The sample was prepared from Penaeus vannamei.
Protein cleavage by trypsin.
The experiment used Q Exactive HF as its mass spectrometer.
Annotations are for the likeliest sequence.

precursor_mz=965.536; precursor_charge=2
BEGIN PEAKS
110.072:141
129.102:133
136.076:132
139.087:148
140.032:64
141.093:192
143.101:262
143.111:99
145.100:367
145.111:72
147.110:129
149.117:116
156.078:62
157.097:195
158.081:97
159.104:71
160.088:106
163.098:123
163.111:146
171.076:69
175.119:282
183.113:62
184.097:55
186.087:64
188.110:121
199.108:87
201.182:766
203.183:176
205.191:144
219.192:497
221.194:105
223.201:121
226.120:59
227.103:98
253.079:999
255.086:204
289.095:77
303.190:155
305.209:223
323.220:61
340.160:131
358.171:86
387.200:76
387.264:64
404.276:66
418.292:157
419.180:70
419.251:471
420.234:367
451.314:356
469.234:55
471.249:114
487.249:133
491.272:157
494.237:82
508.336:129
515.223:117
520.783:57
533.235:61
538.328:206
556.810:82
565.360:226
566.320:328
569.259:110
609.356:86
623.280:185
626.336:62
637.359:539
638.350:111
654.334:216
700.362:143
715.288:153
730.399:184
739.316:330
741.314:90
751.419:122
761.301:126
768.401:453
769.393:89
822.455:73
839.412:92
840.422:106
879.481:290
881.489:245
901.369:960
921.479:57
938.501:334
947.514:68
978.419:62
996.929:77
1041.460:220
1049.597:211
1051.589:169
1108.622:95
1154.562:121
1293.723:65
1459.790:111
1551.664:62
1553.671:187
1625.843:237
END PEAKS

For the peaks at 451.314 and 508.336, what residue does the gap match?
The step is 57.022; glycine (G) has residue mass 57.021 and matches it.

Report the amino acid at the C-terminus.
It is lysine (K).

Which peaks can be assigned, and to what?
451.314: y1 +K(+304.21), 508.336: y2 +G, 565.360: y3 +G, 751.419: y5 +GE, 822.455: y6 +A, 879.481: y7 +G, 1049.597: y9 +GI, 1293.723: y11 +ML, 419.251: b1 +(+304.21)-N, 566.320: b2 +F, 637.359: b3 +A, 768.401: b4 +M, 881.489: b5 +L, 938.501: b6 +G, 1051.589: b7 +I, 1108.622: b8 +G, 638.350: y11-H2O++, 921.479: b6-NH3, 538.328: a2, 609.356: a3, 186.087: int(GAG)

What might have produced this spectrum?
(+304.21)-NFAMLGIGAGEGGK(+304.21)
Chance of being right: 99%

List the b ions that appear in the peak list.
b1, b2, b3, b4, b5, b6, b7 and b8.

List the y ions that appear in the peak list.
y1, y2, y3, y5, y6, y7, y9 and y11.

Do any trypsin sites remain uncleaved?
No.

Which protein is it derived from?
E1 ubiquitin-activating enzyme (C7M84_022108, A0A423U7J2), residues 444 to 457.